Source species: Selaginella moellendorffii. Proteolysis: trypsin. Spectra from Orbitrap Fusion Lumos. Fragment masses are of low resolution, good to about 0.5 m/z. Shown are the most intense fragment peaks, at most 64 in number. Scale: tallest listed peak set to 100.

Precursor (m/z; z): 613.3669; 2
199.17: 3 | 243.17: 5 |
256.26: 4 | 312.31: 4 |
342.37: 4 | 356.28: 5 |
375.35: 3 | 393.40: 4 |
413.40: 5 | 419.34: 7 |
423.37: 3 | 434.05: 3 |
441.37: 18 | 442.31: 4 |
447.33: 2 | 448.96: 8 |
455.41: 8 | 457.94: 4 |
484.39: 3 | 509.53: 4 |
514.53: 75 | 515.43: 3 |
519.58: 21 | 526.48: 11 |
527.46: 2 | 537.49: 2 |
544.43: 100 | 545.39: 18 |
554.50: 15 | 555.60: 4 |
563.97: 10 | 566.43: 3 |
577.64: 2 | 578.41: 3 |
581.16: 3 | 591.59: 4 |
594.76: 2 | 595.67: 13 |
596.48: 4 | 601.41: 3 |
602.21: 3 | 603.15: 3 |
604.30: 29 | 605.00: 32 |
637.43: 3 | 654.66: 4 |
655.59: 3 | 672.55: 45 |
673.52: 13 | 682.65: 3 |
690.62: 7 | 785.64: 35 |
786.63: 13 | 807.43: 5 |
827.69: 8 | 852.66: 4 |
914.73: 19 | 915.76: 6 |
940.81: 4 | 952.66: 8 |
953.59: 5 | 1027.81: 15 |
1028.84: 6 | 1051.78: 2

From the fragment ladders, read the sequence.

Precursor at m/z 613.3669 and 2+, hence neutral mass 1224.719 Da.

y ladder from the C-terminus, baseline water + proton = 19.018:
y? 447.33: +428.31 = a stretch of undetermined residues
y? 544.43: +97.10 = P
y? 672.55: +128.12 = K/Q
y? 785.64: +113.09 = L/I
y? 914.73: +129.09 = E
y? 1027.81: +113.08 = L/I
From the end of the y ladder to the whole peptide (MH+): 197.92 = maybe P + T, or V + V; order not shown

Starting from a proton (1.007), the b series reads from the N-terminus:
b? 312.31: +311.30 = a stretch of undetermined residues
b? 441.37: +129.06 = E
b? 554.50: +113.13 = L/I
b? 682.65: +128.15 = K/Q
b? 1051.78: +369.13 = a stretch of undetermined residues
End of the b ladder to MH+ - H2O: 155.94 = R

Across the two ladders, b 1051.78 to the complement of y 447.33: 272.38 = a stretch of undetermined residues

These steps get as far as [gap 197.92]LEL(K/Q)P[gap 272.38]R, leaving the gaps open. Read L as L or I.

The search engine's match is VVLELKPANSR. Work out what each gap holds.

VV accounts for the 197.92 gap (calc. 198.137).
ANS accounts for the 272.38 gap (calc. 272.112).
Total: 1224.719 Da calculated, 1224.719 Da from the precursor.

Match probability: 99%
Peak assignments:
* 312.31 = b3
* 393.40 = y7^2+
* 413.40 = a4
* 423.37 = b4-H2O
* 441.37 = b4
* 442.31 = b4 isotope
* 447.33 = y4
* 448.96 = y8-H2O^2+
* 457.94 = y8^2+
* 514.53 = y9^2+
* 544.43 = y5
* 545.39 = y5 isotope
* 554.50 = b5
* 555.60 = b5 isotope
* 563.97 = y10^2+
* 604.30 = precursor-H2O^2+
* 672.55 = y6
* 673.52 = y6 isotope
* 682.65 = b6
* 785.64 = y7
* 786.63 = y7 isotope
* 914.73 = y8
* 915.76 = y8 isotope
* 1027.81 = y9
* 1028.84 = y9 isotope
* 1051.78 = b10